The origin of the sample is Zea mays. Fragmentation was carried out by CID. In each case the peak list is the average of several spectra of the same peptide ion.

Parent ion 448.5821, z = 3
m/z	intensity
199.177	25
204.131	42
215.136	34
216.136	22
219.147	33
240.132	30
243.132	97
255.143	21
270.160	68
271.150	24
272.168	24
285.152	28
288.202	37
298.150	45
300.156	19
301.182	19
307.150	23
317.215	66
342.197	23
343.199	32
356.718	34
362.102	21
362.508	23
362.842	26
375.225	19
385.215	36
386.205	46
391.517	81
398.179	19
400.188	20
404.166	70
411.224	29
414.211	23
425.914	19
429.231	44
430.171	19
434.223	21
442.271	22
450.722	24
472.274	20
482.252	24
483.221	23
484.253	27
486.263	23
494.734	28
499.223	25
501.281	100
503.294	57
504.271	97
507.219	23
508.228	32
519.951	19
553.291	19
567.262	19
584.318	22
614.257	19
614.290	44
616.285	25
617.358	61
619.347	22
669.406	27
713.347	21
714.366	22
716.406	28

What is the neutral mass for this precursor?
M = (m/z − 1.00728) × 3 = 1342.724 Da.

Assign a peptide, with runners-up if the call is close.
IEVSAQNVWIGK (confidence 0.99)

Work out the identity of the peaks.
243.132 (b2); 317.215 (y3); 503.294 (y4); 386.205 (VSAQ internal); 429.231 (b4); 204.131 (y2); 215.136 (a2); 411.224 (b4-18); 716.406 (y6); 482.252 (b5-18); 486.263 (y4-17); 342.197 (b3); 400.188 (NVW internal)

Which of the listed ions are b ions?
b2, b3 and b4.

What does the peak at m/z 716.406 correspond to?
The identity of the m/z 716.406 peak is y6: the last 6 residues (NVWIGK), charge 1+.

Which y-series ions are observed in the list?
y2, y3, y4 and y6.